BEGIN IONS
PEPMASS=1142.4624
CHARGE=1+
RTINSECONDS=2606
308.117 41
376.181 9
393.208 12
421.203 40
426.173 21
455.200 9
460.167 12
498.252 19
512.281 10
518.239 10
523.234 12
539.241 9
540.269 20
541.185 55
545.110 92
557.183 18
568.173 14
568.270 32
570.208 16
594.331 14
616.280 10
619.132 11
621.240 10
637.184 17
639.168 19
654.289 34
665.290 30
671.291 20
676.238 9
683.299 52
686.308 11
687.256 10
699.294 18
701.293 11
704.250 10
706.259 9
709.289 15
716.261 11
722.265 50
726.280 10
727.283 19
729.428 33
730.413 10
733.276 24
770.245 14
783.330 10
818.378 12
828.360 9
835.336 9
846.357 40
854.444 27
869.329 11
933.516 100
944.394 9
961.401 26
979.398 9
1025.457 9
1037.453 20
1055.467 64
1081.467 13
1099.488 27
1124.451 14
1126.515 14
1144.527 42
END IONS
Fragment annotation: 460.167 (y3), 722.265 (y5), 835.336 (y6), 308.117 (b3), 421.203 (b4), 568.270 (b5), 683.299 (b6), 846.357 (b7), 961.401 (b8), 557.183 (y4-H2O), 704.250 (y5-H2O), 665.290 (b6-H2O), 828.360 (b7-H2O), 393.208 (a4), 540.269 (a5), 1124.451 (precursor-H2O), 376.181 (int. IFD), 539.241 (int. YIFD), 541.185 (int. FDYD)
Matches: {"SGYIFDYDY": "very high, 99%"}
Chemical formula: C55H67N9O18; Monoisotopic mass: 1141.4604 Da; Bond coverage: 6 of 8; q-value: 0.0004; Measured neutral mass: 1141.455 Da

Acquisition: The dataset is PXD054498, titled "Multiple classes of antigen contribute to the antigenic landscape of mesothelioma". The material is from Homo sapiens. Conditions of this sample: material: pleural effusion cells; clinical group: epithelioid malignant pleural mesothelioma; extract: HLA class I peptides (W6/32 immunoprecipitation). No protease was added before measurement. Recorded on Bruker Daltonics timsTOF series.